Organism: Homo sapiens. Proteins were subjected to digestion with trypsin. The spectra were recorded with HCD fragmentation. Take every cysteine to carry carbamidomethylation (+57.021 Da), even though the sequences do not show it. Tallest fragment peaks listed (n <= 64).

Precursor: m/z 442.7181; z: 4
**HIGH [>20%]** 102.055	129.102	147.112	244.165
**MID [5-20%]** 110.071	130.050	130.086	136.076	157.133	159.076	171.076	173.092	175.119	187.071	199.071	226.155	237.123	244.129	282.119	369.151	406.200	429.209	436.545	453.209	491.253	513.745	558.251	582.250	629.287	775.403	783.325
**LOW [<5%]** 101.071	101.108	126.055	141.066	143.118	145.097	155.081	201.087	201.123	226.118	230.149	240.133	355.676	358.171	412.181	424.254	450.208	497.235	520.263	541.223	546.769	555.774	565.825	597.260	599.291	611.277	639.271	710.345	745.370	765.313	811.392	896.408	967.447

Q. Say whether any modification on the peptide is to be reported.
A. Modifications to report: none.

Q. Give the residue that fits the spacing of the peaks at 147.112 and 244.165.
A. The distance between the peaks is 97.053, which fits the residue mass of proline (P), 97.053.

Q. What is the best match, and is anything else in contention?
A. KDNAEAISGHSVEADPK (99%)

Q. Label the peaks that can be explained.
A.
a1	101.108
imm E	102.055
imm H	110.071
y1-H2O	129.102
y1-NH3	130.086
y1	147.112
internal-AD-CO	159.076
b3-NH3++	171.076
internal-AE-CO	173.092
internal-AD	187.071
internal-AE	201.087
internal-IS	201.123
b2-H2O	226.118
y2-H2O	226.155
b2	244.129
y2	244.165
internal-SGH	282.119
b3	358.171
internal-SGHS	369.151
b8-H2O++	406.200
b4-NH3	412.181
b4	429.209
internal-HSVE	453.209
y10++	513.745
b5-NH3	541.223
b5	558.251
b6-H2O	611.277
b6	629.287
y7	745.370

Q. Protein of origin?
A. Biorientation of chromosomes in cell division protein 1-like 1 (BOD1L1, Q8NFC6), residues 2743 to 2759.